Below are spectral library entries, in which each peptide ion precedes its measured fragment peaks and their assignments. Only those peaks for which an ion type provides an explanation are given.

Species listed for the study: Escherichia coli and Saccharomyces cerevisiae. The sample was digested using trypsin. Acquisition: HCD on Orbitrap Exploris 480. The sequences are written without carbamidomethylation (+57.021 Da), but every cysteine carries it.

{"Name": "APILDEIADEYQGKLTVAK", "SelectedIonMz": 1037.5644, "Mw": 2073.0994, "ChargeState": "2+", "mass": [141.103,169.098,183.150,200.140,211.144,218.151,282.182,324.227,358.161,367.271,395.265,418.265,439.255,510.293,611.336,639.337,716.464,724.420,752.413,1007.587,1251.658,1322.704,1435.793,1679.855], "height": [40.1,86.2,31.7,32.0,41.3,36.0,88.7,29.3,28.7,32.0,26.6,43.1,39.9,27.1,29.8,47.2,54.8,24.9,33.9,44.8,59.7,100.0,42.7,45.2], "label": ["a2","b2","int. PI-CO","y2-H2O","int. PI","y2","b3","int. PIL","int. LDE","a4","b4","y4","int. PILD","b5","a6","b6","y7","a7","b7","y9","y11","y12","y13","y15"]}
Match confidence: fairly high

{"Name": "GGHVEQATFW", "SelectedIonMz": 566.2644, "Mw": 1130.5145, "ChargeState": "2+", "mass": [120.081,159.092,205.097,252.110,351.175,352.166,480.218,608.271,679.315,762.357,780.362], "height": [100.0,31.2,35.1,11.0,11.5,17.6,7.2,8.8,8.0,14.7,8.9], "label": ["imm(F)","imm(W)","y1","b3","b4","y2","b5","b6","b7","b8-H2O","b8"]}
Match confidence: high

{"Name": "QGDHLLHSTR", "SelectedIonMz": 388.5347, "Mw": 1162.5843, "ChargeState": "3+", "mass": [169.061,175.119,189.088,225.098,241.627,250.632,253.092,267.126,276.134,276.168,283.104,288.500,307.175,310.116,345.183,345.849,346.177,363.198,363.716,382.533,382.860,392.689,420.161,421.147,489.760,500.257,518.271,533.247,534.229,613.340,646.328,647.313,726.422], "height": [5.2,24.8,4.3,7.6,14.1,52.0,6.0,7.3,3.5,10.9,7.6,14.4,12.3,7.5,5.6,5.7,4.9,100.0,8.4,22.5,76.2,6.1,27.6,42.9,5.4,55.0,5.8,10.9,37.5,31.1,7.3,18.0,9.4], "label": ["b2-NH3","y1","int. ST","int. HS","y4-H2O 2+","y4 2+","int. DH","b5-H2O 2+","b5 2+","y2","b3-H2O","y7 3+","y5 2+","int. GDH","y3-H2O","y9 3+","y3-NH3","y3","y6 2+","p-H2O 3+","p-NH3 3+","b7-NH3 2+","b4-H2O","b4-NH3","y8 2+","y4","y9 2+","b5-H2O","b5-NH3","y5","b6-H2O","b6-NH3","y6"]}
Match confidence: high

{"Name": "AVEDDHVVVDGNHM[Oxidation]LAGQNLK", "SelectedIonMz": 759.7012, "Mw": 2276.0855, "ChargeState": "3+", "mass": [129.102,130.086,143.118,147.113,171.113,374.239,559.312,630.355,667.260,743.442,766.340,767.827,826.475,865.406,1079.516,1250.566], "height": [51.5,35.3,100.0,63.6,55.6,22.4,21.6,41.3,44.3,48.8,41.1,27.8,26.6,42.0,31.0,34.3], "label": ["y1-H2O","y1-NH3","a2","y1","b2","y3","y5","y6","b6","y7","b7","b14 2+","y8-CH4SO","b8","b10","b12"]}
Match confidence: high